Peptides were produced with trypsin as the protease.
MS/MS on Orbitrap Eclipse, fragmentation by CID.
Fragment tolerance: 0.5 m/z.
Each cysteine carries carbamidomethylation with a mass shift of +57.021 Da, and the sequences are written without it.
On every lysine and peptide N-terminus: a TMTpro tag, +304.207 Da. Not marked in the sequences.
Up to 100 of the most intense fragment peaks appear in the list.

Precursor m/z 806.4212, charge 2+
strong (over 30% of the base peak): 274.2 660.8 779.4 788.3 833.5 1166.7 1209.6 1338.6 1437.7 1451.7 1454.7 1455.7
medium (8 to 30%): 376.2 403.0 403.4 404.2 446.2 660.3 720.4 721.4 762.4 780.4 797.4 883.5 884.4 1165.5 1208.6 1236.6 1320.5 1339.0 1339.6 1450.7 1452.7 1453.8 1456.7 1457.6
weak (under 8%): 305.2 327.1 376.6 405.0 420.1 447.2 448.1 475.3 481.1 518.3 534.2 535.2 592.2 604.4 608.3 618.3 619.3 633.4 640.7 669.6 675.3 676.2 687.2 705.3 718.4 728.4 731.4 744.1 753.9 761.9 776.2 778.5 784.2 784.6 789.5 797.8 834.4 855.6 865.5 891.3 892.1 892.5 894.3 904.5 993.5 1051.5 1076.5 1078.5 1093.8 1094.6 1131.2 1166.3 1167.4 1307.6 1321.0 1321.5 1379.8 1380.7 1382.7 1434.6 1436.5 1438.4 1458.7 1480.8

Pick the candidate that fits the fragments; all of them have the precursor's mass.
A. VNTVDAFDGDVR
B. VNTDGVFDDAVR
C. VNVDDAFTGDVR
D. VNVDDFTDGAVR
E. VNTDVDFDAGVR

A, sequence VNTVDAFDGDVR.

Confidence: 0.99
Interpreted peaks:
274.2 → y2
376.2 → a1
404.2 → b1
405.0 → b1 iso1
446.2 → y4
447.2 → y4 iso1
518.3 → b2
619.3 → b3
718.4 → b4
779.4 → y7
780.4 → y7 iso1
797.4 → precursor-H2O++
833.5 → b5
834.4 → b5 iso1
894.3 → y8
904.5 → b6
993.5 → y9
1051.5 → b7
1076.5 → y10-H2O
1094.6 → y10
1166.7 → b8
1208.6 → y11
1338.6 → b10
1437.7 → b11